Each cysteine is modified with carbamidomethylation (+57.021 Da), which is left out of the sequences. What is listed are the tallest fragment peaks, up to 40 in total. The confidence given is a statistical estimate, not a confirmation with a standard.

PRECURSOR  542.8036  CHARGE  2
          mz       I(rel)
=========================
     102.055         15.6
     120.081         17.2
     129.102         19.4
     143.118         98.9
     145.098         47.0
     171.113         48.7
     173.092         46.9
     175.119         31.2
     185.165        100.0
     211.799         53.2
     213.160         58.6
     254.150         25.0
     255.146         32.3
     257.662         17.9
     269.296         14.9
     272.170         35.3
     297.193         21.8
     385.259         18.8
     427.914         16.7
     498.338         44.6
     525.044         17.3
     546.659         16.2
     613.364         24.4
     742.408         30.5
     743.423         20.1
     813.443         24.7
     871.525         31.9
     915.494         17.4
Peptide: GLTAEDILPR, probability 99%
PTMs: none; Calculated monoisotopic mass: 1083.5924 Da; Error: +0.2 ppm; Intensity explained: 55%; Organism: Cupriavidus necator; Observed mass: 1083.593 Da; Residues whose order the peaks leave open: G1-L2, T3-A4
Fragment ions: 175.119 y1 +R; 272.170 y2 +P; 385.259 y3 +L; 498.338 y4 +I; 613.364 y5 +D; 742.408 y6 +E; 171.113 b2 +GL; 813.443 b8; 255.146 y2-NH3; 254.150 b3-H2O; 143.118 a2; 145.098 internal TA-CO; 173.092 internal TA; 102.055 imm. E

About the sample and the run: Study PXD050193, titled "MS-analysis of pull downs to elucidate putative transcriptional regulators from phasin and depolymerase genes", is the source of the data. Source organism: Cupriavidus necator H16. The sample: strain: Re2058/pCB113 (derived from H16); material: promoter pull-down eluate from crude protein extract; medium: mineral salts medium with canola oil and urea; treatment: promoter DNA pull-down. Proteins were cut into peptides with trypsin. Which instrument? Q Exactive HF. Multiply charged fragments may be listed at their singly charged m/z, since the data were charge-deconvoluted.